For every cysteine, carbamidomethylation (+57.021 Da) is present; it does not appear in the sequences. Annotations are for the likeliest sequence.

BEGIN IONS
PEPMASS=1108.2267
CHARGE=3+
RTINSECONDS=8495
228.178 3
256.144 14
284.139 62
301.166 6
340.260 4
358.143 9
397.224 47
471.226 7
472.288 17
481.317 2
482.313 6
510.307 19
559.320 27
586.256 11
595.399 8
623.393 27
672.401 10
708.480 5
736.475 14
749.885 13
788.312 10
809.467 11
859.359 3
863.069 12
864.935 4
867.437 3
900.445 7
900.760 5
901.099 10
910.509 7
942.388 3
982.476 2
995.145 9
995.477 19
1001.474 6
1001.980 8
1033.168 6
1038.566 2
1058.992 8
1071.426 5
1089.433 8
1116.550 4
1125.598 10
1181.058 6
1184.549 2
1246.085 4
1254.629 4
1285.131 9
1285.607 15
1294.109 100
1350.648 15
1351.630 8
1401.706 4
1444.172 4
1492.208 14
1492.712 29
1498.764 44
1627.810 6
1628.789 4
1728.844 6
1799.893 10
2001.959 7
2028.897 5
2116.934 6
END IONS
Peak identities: y4 at 472.288, y5 at 559.320, y6 at 672.401, y7 at 809.467, y8 at 910.509, y9 at 1038.566, y10 at 1125.598, y11 at 1254.629, y12 at 1401.706, y13 at 1498.764, y13^2 at 749.885, y14 at 1627.810, y15 at 1728.844, y15^2 at 864.935, y16 at 1799.893, y16^2 at 900.445, y18 at 2001.959, y18^2 at 1001.474, y19^2 at 1058.992, y21^2 at 1181.058, y23^2 at 1294.109, y24^2 at 1350.648, y26^2 at 1492.208, y26^3 at 995.145, b3 at 340.260, b5 at 623.393, b6 at 736.475, y23-NH3^2 at 1285.607, a5 at 595.399, a6 at 708.480, int. PW-CO at 256.144, int. PW at 284.139, int. PEM at 358.143, int. LPW at 397.224, int. LPEM at 471.226, int. LLPW at 510.307, int. PEMID at 586.256, y26^3 13C at 995.477, y18^2 13C at 1001.980, y26^2 13C at 1492.712
Suggested sequence: LLLPWLPEMIDSDATEPFESQTHLSPTVR [0.99]
Modified residues: none
Calculated mass: 3321.6591 Da
Bond coverage: 19 of 28
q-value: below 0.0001
Source protein: Uncharacterized protein (NEMVEDRAFT_v1g235305, A7SDG1)
Location: 392-420
Organism: Nematostella vectensis
Measured neutral mass: 3321.658 Da
Order not fixed by the main ion series: P4-W5, P7-E8, M9-I10, S12-D13, P26-R29

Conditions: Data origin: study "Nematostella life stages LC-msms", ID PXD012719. Sample organism: Nematostella vectensis. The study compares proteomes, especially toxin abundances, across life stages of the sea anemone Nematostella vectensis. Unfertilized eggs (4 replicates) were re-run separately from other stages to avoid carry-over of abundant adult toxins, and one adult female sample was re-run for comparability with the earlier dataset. Digestion was done with trypsin. Fragmentation by HCD; spectra measured on Q Exactive.